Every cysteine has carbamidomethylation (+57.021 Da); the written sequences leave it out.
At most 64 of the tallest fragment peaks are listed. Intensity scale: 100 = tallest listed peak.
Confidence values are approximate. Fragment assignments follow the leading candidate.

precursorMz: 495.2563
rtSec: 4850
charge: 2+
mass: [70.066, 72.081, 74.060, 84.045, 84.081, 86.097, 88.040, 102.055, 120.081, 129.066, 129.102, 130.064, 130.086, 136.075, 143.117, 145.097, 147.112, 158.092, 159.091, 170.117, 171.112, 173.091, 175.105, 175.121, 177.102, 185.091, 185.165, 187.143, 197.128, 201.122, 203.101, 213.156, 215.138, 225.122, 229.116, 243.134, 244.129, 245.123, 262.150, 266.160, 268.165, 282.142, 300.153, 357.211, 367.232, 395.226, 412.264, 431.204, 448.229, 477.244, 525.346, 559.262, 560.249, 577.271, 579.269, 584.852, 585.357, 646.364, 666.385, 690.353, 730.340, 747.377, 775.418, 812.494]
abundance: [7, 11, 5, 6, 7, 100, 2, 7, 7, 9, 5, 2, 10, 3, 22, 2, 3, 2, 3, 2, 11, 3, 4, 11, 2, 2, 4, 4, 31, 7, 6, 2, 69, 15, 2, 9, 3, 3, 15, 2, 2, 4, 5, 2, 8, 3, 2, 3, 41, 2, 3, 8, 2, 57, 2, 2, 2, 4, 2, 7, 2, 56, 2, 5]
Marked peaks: y1 +R at 175.121, y2 +S at 262.150, y3 +W at 448.229, y4 +E at 577.271, y5 +L at 690.353, y6 +G at 747.377, b2 +EI at 243.134, b3 +G at 300.153, y1-17 at 158.092, y2-17 at 245.123, y3-17 at 431.204, y4-18 at 559.262, y4-17 at 560.249, b2-18 at 225.122, b3-18 at 282.142, b4-18 at 395.226, a1 at 102.055, a2 at 215.138, internal-IG-28 at 143.117, internal-IG at 171.112, E-18 immonium at 84.045, L/I immonium at 86.097, W immonium at 159.091
Suggested sequence: EIGLEWSR 99%
Modifications: none | Monoisotopic mass: 988.4978 Da | Intensity explained: 71% | Cleavages seen: 6 of 7 | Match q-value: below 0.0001 | Taxon: Bacillus atrophaeus | Order not fixed by the main ion series: E1-I2

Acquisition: Biological source: Bacillus atrophaeus ATCC 9372. Sample details: strain: ATCC 9372; material: spores; extract: SDS-PAGE single band, trypsin digest. Digest: trypsin. Acquisition was done on Q Exactive HF.